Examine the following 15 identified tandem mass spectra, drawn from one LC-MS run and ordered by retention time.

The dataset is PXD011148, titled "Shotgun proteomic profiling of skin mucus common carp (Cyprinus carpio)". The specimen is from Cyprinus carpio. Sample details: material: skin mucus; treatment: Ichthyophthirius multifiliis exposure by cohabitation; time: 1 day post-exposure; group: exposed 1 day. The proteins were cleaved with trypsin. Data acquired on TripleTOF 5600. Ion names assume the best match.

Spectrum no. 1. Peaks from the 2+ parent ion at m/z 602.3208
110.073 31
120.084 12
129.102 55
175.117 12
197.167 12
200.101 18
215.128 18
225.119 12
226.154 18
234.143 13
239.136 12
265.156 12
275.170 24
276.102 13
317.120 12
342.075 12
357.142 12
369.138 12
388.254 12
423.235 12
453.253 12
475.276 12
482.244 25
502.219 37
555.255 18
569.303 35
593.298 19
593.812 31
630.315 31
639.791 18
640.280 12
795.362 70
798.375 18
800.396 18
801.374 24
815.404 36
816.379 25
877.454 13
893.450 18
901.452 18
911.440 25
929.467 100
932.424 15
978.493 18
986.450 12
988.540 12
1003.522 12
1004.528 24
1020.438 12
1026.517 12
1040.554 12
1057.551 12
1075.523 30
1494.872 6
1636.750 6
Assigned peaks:
b2: 226.154
y2: 275.170
y3: 388.254
prec-NH3^2+: 593.812
b6: 630.315
b7-H2O: 798.375
b7: 816.379
y7: 877.454
b8-H2O: 911.440
b8: 929.467
y8: 978.493
b9-NH3: 1040.554
b9: 1057.551
y9: 1075.523
Leading candidate: KPTSTDWLKQ, 0.99
Chemical formula: C54H86N14O17 | Neutral mass: 1202.627 Da

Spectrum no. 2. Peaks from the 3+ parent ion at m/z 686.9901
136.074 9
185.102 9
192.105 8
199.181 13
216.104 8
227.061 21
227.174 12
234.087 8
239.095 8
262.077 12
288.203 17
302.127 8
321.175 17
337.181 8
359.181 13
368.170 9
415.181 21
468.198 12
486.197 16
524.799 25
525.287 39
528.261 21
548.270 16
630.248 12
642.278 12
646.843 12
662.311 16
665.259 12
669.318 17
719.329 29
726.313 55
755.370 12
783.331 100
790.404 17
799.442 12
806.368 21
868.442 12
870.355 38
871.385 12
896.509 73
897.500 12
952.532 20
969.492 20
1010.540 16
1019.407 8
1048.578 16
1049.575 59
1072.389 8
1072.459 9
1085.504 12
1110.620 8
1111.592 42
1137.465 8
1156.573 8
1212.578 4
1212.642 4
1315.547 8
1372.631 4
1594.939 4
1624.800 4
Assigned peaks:
a2: 199.181
b2: 227.174
y3: 321.175
int(LDGE): 415.181
y11^2+: 486.197
b5: 528.261
y8-CH4SO: 662.311
y9-CH4SO: 719.329
y8: 726.313
b8-H2O: 755.370
y9: 783.331
b9-H2O: 868.442
y10: 870.355
b10-H2O: 969.492
y12: 1072.459
b15-H2O: 1372.631
Leading candidate: LLDGEASSITTTSGGGGM[+15.9949]SSSK, 0.90
Chemical formula: C81H139N23O37S | Neutral mass: 2057.948 Da

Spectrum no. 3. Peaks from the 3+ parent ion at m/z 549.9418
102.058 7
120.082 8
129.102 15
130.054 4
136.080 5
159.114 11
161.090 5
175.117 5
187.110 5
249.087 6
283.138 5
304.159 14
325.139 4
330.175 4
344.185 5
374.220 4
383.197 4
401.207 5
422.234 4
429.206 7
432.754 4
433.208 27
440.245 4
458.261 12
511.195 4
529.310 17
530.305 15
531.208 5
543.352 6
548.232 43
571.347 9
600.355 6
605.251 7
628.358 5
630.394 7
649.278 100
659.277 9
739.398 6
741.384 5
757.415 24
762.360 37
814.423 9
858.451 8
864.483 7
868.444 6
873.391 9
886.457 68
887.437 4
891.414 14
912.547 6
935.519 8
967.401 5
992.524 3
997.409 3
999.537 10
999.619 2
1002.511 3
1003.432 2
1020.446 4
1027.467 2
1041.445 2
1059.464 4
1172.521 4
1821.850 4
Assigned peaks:
y1: 175.117
y2: 304.159
y5^2+: 325.139
y3: 433.208
b4-H2O: 440.245
b4: 458.261
y4-NH3: 531.208
a5: 543.352
y4: 548.232
b5: 571.347
b6: 628.358
y5: 649.278
b7-H2O: 739.398
b7: 757.415
y6: 762.360
b8-H2O: 868.444
y7-H2O: 873.391
b8: 886.457
y7: 891.414
b9: 999.537
y8-NH3: 1003.432
y8: 1020.446
y9-H2O: 1059.464
y10-H2O: 1172.521
Leading candidate: KVTELGEELTDEER, 0.99
Chemical formula: C68H114N18O29 | Neutral mass: 1646.804 Da

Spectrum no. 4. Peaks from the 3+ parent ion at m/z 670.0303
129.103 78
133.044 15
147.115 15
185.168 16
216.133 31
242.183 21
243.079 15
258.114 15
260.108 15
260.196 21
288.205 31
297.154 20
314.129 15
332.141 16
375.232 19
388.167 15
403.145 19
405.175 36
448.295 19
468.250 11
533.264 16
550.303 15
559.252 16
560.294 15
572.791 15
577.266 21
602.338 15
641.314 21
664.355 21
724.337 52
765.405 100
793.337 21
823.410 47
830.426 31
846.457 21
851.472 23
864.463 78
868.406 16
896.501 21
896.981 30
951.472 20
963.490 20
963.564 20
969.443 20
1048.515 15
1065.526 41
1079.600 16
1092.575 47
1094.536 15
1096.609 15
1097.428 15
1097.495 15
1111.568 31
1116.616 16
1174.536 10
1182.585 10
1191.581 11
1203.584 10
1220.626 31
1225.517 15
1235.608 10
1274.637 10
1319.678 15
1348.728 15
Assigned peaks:
y1-H2O: 129.103
y1: 147.115
b2: 216.133
y2: 260.196
y5-NH3: 560.294
y6: 664.355
y7: 765.405
y15^2+: 846.457
y8: 864.463
y16^2+: 896.981
y10: 1092.575
y11: 1220.626
y12: 1348.728
Leading candidate: SKTETLKQEVVTSTTDLK, 0.99
Chemical formula: C85H150N22O33 | Neutral mass: 2007.069 Da

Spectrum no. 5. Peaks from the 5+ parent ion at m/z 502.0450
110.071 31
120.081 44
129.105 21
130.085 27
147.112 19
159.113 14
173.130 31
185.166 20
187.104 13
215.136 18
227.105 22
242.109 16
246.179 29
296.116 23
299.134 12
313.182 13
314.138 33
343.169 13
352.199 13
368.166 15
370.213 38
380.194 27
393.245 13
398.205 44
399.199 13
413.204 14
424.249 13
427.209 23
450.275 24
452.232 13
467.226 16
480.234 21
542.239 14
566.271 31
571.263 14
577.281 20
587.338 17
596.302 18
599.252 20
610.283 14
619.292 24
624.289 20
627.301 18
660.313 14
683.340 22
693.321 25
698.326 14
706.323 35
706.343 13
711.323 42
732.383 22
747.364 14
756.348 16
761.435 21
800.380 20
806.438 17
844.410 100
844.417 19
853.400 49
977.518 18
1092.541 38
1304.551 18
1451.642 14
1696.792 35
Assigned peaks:
H immonium: 110.071
F immonium: 120.081
y1-NH3: 130.085
y1: 147.112
b3: 242.109
y2: 246.179
b4: 299.134
int(EGR): 343.169
b5-H2O: 380.194
y3: 393.245
b5: 398.205
int(VPES): 413.204
y4: 450.275
y14^3+: 566.271
int(PEGRH): 577.281
y5: 587.338
a7: 596.302
b7: 624.289
prec^4+: 627.301
b8-H2O: 693.321
int(PEGRHE): 706.323
b8: 711.323
y6: 747.364
y13^2+: 800.380
y7: 844.410
y14: 1696.792
Leading candidate: GPSGVPESVPEGRHEFPC[+57.0215]HGFVK, 0.99
Chemical formula: C111H164N32O33S | Neutral mass: 2505.189 Da

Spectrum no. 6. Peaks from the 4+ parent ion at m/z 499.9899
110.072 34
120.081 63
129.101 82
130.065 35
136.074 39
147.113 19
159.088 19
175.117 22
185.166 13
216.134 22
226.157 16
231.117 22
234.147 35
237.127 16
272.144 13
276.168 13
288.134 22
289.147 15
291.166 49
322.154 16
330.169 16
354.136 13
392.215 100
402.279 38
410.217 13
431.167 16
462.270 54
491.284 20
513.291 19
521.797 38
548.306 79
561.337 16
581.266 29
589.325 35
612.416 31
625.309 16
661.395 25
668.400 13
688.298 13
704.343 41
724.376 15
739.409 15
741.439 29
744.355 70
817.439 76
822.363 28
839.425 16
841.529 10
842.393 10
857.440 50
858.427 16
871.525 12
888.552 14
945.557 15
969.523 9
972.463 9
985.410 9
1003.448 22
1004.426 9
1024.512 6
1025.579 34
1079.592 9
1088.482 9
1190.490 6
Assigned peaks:
H immonium: 110.072
F immonium: 120.081
y1-H2O: 129.101
Y immonium: 136.074
y1: 147.113
y2-H2O: 216.134
y2: 234.147
y3: 291.166
y4: 392.215
int(SGKH): 410.217
y5: 491.284
y6: 548.306
y7: 661.395
b10-NH3: 1190.490
Leading candidate: EGFDSGKHYWEIGVTGSK, 0.90
Chemical formula: C90H129N23O29 | Neutral mass: 1995.930 Da

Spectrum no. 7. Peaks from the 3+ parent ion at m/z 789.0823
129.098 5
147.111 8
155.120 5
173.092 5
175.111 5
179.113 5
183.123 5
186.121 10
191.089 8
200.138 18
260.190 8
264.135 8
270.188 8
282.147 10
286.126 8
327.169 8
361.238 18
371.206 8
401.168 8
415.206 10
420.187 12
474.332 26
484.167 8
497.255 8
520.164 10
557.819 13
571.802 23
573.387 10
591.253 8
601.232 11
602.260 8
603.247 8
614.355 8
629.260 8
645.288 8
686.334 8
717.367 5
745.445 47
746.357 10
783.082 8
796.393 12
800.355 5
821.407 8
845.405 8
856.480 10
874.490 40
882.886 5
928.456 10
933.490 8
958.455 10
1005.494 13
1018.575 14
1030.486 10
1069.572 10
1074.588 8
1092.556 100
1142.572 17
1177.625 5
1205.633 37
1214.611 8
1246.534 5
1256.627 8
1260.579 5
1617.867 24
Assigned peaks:
y1: 147.111
a2: 200.138
y3: 361.238
y4: 474.332
b11-H2O^2+: 571.802
y5: 573.387
b6-H2O: 602.260
b6-NH3: 603.247
y7: 745.445
prec-H2O^3+: 783.082
b8: 845.405
y8-H2O: 856.480
y8: 874.490
b9-H2O: 928.456
b10-NH3: 1030.486
y20^2+: 1069.572
y10: 1092.556
b11-H2O: 1142.572
y11: 1205.633
b12-NH3: 1256.627
y15: 1617.867
Leading candidate: QVGSM[+15.9949]TKPTTIISMEGDVITLK, 0.99
Chemical formula: C101H177N25O35S2 | Neutral mass: 2364.225 Da

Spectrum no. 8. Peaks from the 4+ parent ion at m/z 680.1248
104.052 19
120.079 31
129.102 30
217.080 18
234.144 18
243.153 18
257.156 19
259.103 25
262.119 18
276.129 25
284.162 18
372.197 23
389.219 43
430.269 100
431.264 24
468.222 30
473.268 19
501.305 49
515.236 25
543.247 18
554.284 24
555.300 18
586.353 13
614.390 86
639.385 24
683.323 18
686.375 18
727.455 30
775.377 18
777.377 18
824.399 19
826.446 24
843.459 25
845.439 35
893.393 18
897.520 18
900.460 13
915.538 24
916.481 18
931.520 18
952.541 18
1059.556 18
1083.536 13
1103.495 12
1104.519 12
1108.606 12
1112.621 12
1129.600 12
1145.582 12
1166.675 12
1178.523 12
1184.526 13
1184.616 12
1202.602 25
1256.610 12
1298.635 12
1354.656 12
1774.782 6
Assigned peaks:
F immonium: 120.079
y1-H2O: 129.102
y2: 234.144
b2-NH3: 259.103
b2: 276.129
int(PVS): 284.162
b3-NH3: 372.197
b3: 389.219
y4: 430.269
y5: 501.305
y6: 614.390
b16^2+: 845.439
y9: 915.538
b23-NH3^2+: 1184.616
Leading candidate: QFLVTASNSQKPSDSVLTSLLAPVSK, 0.90
Chemical formula: C120H201N31O40 | Neutral mass: 2716.470 Da

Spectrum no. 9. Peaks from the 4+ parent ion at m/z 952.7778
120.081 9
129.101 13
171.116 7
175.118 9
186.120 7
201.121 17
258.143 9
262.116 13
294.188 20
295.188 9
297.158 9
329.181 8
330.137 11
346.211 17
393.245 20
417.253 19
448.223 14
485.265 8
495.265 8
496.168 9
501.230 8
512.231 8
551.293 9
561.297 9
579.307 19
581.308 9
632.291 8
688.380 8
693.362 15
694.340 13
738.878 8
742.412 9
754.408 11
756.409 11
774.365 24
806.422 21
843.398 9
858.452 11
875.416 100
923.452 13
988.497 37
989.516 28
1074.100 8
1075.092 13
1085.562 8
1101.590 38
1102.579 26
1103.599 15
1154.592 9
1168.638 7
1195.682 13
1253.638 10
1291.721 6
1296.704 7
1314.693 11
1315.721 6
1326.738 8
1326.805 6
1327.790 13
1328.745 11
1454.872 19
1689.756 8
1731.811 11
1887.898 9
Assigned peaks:
F immonium: 120.081
y1-H2O: 129.101
a2: 201.121
y2-NH3: 258.143
int(FN): 262.116
y3-NH3: 329.181
int(TNN): 330.137
y3: 346.211
int(PPVV): 393.245
y4: 417.253
y10^2+: 551.293
int(PPVVGE): 579.307
b8-H2O: 754.408
y7: 774.365
y8: 875.416
y9: 988.497
b21^2+: 1074.100
y10: 1101.590
y22-H2O^2+: 1168.638
b12-H2O: 1195.682
y12-H2O: 1296.704
y12: 1314.693
b13: 1326.738
b14: 1454.872
y17-NH3: 1887.898
Leading candidate: EVSKGTAVSLQLLKPPVVGENISFNVIITNNEAAQK, 0.90
Chemical formula: C169H283N45O54 | Neutral mass: 3807.082 Da

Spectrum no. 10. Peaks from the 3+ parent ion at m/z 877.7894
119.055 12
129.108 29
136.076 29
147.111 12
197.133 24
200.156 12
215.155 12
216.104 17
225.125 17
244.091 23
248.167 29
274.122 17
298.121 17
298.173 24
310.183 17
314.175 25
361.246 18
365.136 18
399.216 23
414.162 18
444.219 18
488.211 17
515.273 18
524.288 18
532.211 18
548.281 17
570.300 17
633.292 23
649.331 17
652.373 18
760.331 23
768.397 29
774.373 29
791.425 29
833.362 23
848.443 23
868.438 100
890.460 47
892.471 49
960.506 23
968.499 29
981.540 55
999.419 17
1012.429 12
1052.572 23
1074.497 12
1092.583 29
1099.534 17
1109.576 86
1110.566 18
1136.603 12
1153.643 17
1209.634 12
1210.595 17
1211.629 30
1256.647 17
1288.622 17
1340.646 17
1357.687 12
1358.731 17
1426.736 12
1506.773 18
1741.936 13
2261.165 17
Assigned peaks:
Y immonium: 136.076
y1: 147.111
int(PVT): 298.173
b3: 314.175
y3: 361.246
b7-NH3: 774.373
y7: 868.438
b8: 890.460
y8: 981.540
y9: 1052.572
y10: 1109.576
b12-H2O: 1256.647
y12: 1357.687
y13-H2O: 1426.736
Leading candidate: LAELNSYVPVTSFTGALTNEYLTK, 0.90
Chemical formula: C120H187N27O39 | Neutral mass: 2630.346 Da

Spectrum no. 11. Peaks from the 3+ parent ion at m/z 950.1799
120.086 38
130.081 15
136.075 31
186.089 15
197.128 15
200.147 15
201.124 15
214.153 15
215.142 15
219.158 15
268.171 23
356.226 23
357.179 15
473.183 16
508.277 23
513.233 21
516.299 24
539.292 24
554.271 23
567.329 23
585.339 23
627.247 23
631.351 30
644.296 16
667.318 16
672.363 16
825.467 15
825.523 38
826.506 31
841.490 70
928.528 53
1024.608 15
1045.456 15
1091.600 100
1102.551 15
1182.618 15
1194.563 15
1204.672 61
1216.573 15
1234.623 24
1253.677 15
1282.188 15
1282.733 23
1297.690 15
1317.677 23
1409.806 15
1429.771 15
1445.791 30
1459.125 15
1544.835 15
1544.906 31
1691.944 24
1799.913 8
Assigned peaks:
Y immonium: 136.075
b3-H2O: 268.171
int(PLFVQ): 585.339
y5: 631.351
y7: 841.490
y8: 928.528
y9: 1091.600
y10: 1204.672
y22^2+: 1282.188
y12: 1445.791
y13: 1544.906
y14: 1691.944
Leading candidate: ATIANM[+15.9949]DTIPLFVQLLYSPLDNVKR, 0.90
Chemical formula: C129H210N32O38S | Neutral mass: 2847.518 Da

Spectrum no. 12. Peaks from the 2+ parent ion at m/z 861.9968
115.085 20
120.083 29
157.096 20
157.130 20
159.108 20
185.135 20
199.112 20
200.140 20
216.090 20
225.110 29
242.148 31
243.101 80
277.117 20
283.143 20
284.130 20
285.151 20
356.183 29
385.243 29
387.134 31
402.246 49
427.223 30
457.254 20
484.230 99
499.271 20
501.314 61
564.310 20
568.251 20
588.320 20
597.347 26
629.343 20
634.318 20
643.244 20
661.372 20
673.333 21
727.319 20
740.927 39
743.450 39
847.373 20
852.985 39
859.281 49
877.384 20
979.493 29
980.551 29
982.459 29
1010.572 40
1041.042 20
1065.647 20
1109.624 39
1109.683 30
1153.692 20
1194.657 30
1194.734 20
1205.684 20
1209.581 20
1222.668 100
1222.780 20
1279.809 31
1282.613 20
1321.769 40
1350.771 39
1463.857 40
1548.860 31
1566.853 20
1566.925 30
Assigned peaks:
int(LAG): 242.148
b2: 243.101
b3: 356.183
y4: 402.246
b4: 427.223
y5: 501.314
b12^2+: 661.372
y7: 743.450
prec-H2O^2+: 852.985
b9: 980.551
y9-NH3: 1010.572
y10-NH3: 1109.624
b11: 1222.668
b12: 1321.769
y13-NH3: 1350.771
y14-NH3: 1463.857
b15: 1548.860
Leading candidate: [+42.0106]-AELAGLVQRLEVAVGR, 0.90
Chemical formula: C75H131N23O23 | Neutral mass: 1721.979 Da

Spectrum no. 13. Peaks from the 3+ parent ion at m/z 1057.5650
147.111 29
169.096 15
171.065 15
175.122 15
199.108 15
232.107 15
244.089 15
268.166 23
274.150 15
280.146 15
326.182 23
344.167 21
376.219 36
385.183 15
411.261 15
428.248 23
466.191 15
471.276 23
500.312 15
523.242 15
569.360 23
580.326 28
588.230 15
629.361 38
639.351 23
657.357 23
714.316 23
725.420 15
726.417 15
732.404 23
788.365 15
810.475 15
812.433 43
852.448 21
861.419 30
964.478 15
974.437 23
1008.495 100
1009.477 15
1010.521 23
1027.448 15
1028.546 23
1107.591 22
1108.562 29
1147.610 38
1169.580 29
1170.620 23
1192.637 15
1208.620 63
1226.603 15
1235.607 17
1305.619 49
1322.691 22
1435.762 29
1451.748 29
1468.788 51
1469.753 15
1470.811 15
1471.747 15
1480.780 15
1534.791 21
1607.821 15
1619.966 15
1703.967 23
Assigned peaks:
y1: 147.111
int(PAV): 268.166
y3: 376.219
int(VINT): 428.248
a6: 629.361
b6-H2O: 639.351
b6: 657.357
y7: 861.419
y8: 1008.495
b10-H2O: 1169.580
y10: 1208.620
y11-NH3: 1305.619
y12: 1435.762
b13-NH3: 1451.748
b13: 1468.788
y13: 1534.791
Leading candidate: EGPFLISEKWPALPAVINTVFEDQLTQK, 0.90
Chemical formula: C148H228N34O43 | Neutral mass: 3169.673 Da

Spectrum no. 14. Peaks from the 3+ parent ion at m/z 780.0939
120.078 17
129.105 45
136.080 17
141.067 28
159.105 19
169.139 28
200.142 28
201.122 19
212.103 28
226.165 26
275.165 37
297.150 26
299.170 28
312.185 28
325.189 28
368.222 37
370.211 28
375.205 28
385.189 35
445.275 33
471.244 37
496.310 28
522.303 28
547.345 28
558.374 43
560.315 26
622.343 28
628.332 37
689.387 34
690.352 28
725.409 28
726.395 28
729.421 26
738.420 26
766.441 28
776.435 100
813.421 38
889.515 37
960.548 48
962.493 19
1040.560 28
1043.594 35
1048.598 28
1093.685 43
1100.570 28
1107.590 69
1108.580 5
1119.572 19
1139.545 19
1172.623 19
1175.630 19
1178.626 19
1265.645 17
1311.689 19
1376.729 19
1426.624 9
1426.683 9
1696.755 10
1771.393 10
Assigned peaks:
F immonium: 120.078
y2-NH3: 201.122
int(AVGA): 299.170
y5: 445.275
b5: 560.315
b6-H2O: 689.387
b6-NH3: 690.352
y8: 776.435
y9: 889.515
y10: 960.548
y11-CH4SO: 1043.594
y11: 1107.590
y12: 1178.626
Leading candidate: GKNIFFSPVGIAM[+15.9949]ALSMLAVGAK, 0.90
Chemical formula: C107H176N26O28S2 | Neutral mass: 2337.260 Da

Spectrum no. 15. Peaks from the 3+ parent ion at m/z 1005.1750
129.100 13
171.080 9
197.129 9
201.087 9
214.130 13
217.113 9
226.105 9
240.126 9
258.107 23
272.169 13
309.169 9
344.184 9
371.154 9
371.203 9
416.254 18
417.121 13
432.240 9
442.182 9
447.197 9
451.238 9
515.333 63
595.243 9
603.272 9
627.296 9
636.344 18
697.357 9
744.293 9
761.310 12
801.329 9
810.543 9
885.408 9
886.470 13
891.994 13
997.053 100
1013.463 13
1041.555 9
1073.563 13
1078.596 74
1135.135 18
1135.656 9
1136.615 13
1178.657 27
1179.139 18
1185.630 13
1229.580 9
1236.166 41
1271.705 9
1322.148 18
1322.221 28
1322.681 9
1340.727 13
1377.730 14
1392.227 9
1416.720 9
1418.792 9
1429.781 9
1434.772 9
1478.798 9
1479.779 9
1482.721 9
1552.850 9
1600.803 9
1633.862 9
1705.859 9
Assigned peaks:
int(AE): 201.087
b4: 371.154
y6-H2O^2+: 371.203
y4: 515.333
y10^2+: 636.344
y15^2+: 891.994
y17^2+: 997.053
y18^2+: 1078.596
y19^2+: 1135.135
y20^2+: 1178.657
y21^2+: 1236.166
Leading candidate: [+42.0106]-AGAEGDDSLYPIAVLIDELRNEDVQLR, 0.90
Chemical formula: C130H209N35O47 | Neutral mass: 3012.503 Da